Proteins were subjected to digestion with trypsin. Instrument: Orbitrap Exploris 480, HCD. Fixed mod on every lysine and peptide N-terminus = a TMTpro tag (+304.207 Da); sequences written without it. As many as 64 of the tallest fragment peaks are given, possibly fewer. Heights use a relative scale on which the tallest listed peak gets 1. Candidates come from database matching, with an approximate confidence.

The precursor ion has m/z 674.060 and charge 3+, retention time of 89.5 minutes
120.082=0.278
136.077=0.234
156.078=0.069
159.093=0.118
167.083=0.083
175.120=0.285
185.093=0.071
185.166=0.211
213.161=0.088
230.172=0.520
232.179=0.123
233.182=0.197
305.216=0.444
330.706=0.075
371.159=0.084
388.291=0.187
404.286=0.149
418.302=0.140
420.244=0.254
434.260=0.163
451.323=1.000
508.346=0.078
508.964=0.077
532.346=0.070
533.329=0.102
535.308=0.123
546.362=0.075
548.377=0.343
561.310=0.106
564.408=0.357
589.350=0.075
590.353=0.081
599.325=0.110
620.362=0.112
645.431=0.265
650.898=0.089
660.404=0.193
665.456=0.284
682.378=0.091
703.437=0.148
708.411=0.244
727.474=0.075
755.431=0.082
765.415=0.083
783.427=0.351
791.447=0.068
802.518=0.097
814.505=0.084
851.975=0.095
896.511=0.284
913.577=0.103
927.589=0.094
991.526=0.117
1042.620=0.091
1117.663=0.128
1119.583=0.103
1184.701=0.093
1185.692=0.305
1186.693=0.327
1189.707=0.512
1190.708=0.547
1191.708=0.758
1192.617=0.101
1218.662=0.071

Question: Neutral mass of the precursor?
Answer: Taking the proton mass 1.00728 off the m/z and then multiplying by 3 gives 2019.158 Da.

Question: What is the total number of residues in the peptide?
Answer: 12 residues in total.

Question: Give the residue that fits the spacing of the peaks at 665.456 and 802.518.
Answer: A difference of 137.062 is observed; it matches histidine (H), residue mass 137.059.

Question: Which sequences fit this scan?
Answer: VQQMAEQVHTLK (99%)

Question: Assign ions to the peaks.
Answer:
ion	m/z
tag ion	305.216
b1+	404.286
y1+	451.323
b2+	532.346
y2+	564.408
b3+	660.404
y3+	665.456
b4+	791.447
y4+	802.518
b6+	991.526
b7+	1119.583
b8+	1218.662

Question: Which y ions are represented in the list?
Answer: y1, y2, y3 and y4.